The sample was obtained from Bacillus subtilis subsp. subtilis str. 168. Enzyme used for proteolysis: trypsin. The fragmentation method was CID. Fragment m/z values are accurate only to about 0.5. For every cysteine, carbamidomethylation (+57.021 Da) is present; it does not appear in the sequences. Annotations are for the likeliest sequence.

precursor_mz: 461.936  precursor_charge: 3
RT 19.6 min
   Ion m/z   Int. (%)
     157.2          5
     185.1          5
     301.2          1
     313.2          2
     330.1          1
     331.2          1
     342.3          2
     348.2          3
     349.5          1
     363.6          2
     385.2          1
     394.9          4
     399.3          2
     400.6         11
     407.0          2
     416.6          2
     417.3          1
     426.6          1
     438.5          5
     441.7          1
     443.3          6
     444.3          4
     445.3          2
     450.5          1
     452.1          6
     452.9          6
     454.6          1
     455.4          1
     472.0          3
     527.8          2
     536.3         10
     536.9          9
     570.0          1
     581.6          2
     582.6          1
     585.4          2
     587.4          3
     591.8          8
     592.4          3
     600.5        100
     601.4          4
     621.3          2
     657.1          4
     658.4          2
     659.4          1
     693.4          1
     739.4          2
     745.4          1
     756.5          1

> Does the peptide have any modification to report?
No, none.

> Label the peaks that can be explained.
ion	m/z
y5	587.4
y8²⁺ +RQA	472.0
y9²⁺ +E	536.3
y10²⁺ +Q	600.5
y10³⁺	400.6
y11²⁺ +L	657.1
y11³⁺	438.5
b2 +AL	185.1
b7²⁺	399.3
y10-H2O²⁺ or y10-NH3²⁺	591.8

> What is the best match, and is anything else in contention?
ALQERQAELVVK (confident)

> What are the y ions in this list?
y5, y8, y9, y10 and y11.